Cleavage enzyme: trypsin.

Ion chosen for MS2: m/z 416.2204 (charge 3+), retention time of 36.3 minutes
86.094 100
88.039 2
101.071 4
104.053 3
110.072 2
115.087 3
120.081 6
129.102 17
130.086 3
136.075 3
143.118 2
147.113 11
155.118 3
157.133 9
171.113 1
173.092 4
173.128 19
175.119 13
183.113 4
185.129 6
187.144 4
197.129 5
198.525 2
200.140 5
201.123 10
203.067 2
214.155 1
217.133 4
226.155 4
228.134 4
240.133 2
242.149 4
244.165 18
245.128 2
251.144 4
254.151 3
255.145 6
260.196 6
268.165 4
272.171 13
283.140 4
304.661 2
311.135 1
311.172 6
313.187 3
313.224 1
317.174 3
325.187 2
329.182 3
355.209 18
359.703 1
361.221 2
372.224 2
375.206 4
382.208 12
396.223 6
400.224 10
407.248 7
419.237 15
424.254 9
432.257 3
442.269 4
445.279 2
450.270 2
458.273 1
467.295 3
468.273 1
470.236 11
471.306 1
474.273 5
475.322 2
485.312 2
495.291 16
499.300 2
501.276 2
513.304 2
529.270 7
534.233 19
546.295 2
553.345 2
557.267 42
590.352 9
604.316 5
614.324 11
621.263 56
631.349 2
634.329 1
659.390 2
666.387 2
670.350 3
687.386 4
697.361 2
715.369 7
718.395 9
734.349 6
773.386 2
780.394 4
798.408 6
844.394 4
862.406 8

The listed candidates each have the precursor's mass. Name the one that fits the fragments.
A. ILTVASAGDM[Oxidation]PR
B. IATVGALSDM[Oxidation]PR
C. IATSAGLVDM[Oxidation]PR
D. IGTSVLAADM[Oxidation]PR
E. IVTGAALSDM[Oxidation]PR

Answer B: IATVGALSDM[Oxidation]PR. A count of matched b and y ions gives 3 for A, 10 for B, 5 for C, 4 for D and 8 for E.

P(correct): 99%
Fragment assignments: [(175.12, "y1"), (272.17, "y2"), (534.23, "y4"), (621.26, "y5"), (311.14, "y5++"), (734.35, "y6"), (862.41, "y8"), (185.13, "b2"), (442.27, "b5"), (513.30, "b6"), (255.15, "y2-NH3"), (355.21, "y3-CH4SO"), (470.24, "y4-CH4SO"), (557.27, "y5-CH4SO"), (670.35, "y6-CH4SO"), (798.41, "y8-CH4SO"), (844.39, "y8-H2O"), (268.17, "b3-H2O"), (424.25, "b5-H2O"), (495.29, "b6-H2O"), (157.13, "a2"), (228.13, "internal VGA"), (242.15, "internal GAL"), (329.18, "internal ATVG"), (88.04, "imm D"), (104.05, "imm M")]